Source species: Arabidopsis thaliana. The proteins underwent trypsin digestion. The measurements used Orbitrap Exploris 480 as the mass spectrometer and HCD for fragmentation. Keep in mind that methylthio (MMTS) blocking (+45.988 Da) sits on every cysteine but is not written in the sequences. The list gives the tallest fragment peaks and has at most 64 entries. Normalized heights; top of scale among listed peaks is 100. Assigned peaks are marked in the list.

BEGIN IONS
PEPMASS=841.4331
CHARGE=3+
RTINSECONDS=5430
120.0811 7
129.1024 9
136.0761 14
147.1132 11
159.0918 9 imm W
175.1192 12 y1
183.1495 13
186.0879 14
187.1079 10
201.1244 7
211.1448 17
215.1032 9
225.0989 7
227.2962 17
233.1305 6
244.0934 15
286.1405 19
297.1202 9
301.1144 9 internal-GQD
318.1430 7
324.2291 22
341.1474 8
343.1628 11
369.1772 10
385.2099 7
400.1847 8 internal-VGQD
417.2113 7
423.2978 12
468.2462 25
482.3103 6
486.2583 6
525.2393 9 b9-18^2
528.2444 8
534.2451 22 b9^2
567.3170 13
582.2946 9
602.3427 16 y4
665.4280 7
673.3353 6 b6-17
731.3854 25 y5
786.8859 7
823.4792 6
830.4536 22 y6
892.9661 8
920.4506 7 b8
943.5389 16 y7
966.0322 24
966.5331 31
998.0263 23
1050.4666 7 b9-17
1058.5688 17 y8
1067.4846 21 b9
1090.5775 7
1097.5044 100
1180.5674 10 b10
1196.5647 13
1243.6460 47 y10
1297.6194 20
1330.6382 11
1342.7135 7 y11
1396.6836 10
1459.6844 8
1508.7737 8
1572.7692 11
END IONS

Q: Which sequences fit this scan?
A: QVEHPVTEM(+15.99)IVGQDLVEWQIR (0.90)